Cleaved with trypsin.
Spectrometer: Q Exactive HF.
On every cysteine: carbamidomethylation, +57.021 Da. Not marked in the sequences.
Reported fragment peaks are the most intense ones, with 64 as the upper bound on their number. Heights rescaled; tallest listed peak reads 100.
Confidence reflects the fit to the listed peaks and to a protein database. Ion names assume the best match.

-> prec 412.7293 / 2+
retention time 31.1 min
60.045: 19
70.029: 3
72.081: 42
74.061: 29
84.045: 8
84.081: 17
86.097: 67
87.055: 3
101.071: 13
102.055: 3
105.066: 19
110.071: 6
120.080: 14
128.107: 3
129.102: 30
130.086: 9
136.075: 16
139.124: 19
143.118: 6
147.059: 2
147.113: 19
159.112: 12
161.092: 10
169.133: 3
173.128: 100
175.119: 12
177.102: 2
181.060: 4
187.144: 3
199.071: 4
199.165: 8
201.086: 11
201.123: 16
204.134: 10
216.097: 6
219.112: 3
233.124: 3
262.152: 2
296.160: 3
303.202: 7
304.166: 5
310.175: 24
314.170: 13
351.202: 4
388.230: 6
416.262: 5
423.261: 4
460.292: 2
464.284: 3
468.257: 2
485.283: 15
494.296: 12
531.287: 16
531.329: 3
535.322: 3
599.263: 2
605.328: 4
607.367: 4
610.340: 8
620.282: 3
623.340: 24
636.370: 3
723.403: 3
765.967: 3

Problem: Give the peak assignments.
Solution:
  60.05 S immonium
  74.06 a1
  84.08 K-NH3 immonium
  86.10 L/I immonium
  120.08 F immonium
  129.10 y1-H2O
  130.09 y1-NH3
  147.11 y1
  161.09 a2
  310.18 y6-NH3^2+
  351.20 y3
  464.28 y4
  535.32 y5
  636.37 y6
  723.40 y7

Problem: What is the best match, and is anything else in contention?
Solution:
1. TSTAIGFK	98%

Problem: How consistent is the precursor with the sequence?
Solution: A theoretical m/z of 412.7293 puts the error at +0.1 ppm.

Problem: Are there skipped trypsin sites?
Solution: It has none.

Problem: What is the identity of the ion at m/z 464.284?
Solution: That peak, m/z 464.284, is y4: the last 4 residues (IGFK), charge 1+.

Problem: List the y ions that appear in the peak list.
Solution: y1, y3, y4, y5, y6 and y7.